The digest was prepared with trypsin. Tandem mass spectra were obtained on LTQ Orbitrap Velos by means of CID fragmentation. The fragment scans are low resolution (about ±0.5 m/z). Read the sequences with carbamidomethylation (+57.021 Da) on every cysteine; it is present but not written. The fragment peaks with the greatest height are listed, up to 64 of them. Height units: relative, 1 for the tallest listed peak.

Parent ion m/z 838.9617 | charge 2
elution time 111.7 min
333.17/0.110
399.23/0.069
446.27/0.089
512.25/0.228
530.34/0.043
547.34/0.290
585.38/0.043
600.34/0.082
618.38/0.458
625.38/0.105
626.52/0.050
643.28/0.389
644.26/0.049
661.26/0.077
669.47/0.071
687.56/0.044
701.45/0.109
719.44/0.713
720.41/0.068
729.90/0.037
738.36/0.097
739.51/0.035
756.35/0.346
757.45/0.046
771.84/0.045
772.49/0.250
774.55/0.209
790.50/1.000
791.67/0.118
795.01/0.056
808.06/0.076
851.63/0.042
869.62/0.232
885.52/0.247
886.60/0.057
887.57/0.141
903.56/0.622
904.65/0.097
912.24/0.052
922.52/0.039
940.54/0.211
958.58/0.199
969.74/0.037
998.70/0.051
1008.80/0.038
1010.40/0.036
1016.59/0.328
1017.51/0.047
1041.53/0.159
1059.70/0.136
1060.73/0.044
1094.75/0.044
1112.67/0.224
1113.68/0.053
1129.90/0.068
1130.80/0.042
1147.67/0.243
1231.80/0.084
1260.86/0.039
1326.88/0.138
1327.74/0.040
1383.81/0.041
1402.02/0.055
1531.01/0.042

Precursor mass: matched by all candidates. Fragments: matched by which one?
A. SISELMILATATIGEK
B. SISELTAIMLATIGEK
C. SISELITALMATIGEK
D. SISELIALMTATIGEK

Candidate A: SISELMILATATIGEK. A count of matched b and y ions gives 21 for A, 13 for B, 14 for C and 16 for D.

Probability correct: 99%
Identified fragments:
790.50 → y8
719.44 → y7
903.56 → y9
618.38 → y6
643.28 → b6-H2O
756.35 → b7-H2O
1016.59 → y10
547.34 → y5
772.49 → y8-H2O
885.52 → y9-H2O
1147.67 → y11
869.62 → b8-H2O
512.25 → b5-H2O
1112.67 → b11-H2O
940.54 → b9-H2O
774.55 → b7
958.58 → b9
1041.53 → b10-H2O
887.57 → b8
1326.88 → b13-H2O
1059.70 → b10
791.67 → y8+i
333.17 → y3
701.45 → y7-H2O
904.65 → y9+i
446.27 → y4
1231.80 → b12
600.34 → y6-H2O
661.26 → b6
399.23 → b4-H2O
720.41 → y7+i
1113.68 → b11-H2O+i
998.70 → y10-H2O
644.26 → b6-H2O+i
1017.51 → y10+i
1060.73 → b10+i
1383.81 → b14-H2O
1327.74 → b13-H2O+i
1260.86 → y12
729.90 → y14-H2O²⁺